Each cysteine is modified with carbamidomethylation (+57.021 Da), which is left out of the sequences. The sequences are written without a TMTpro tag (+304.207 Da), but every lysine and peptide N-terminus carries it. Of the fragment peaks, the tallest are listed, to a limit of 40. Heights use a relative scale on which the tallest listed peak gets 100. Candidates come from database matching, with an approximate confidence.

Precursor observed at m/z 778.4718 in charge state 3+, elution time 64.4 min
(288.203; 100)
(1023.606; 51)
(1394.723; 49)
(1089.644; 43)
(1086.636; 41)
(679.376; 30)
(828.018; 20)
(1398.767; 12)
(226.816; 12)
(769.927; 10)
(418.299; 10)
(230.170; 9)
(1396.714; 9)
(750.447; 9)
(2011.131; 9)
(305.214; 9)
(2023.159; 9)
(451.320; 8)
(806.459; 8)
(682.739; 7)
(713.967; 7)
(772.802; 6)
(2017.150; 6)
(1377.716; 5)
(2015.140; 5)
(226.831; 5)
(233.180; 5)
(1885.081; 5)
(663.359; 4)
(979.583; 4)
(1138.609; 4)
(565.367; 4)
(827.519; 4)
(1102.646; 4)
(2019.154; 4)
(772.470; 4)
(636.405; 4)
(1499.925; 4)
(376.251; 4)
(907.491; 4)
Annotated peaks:
| m/z | ion |
|---|---|
| 288.203 | y2 +LR |
| 679.376 | y5 +YLD |
| 907.491 | y7 +LD |
| 979.583 | y11²⁺ |
| 376.251 | b1 +A |
| 713.967 | b5²⁺ |
| 828.018 | b7²⁺ +LD |
| 1023.606 | b10²⁺ +YLD |
| 772.470 | precursor-H2O³⁺ |
| 772.802 | precursor-NH3³⁺ |
| 305.214 | tag ion |
Peptide matches:
- AKKGELDYLDLR - 45%
- AKKGELDYIDLR - 45%
The sequence fits with Ile and with Leu.

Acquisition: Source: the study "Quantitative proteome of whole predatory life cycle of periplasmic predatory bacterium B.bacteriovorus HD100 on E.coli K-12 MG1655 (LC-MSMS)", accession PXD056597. The sample material stems from Bdellovibrio bacteriovorus HD100. The sample: strain: HD100 and K-12 MG1655; material: cell pellet; genotype: wild type; medium: Ca/HEPES buffer. Proteins were subjected to digestion with trypsin. Instrument for these spectra: Orbitrap Fusion Lumos.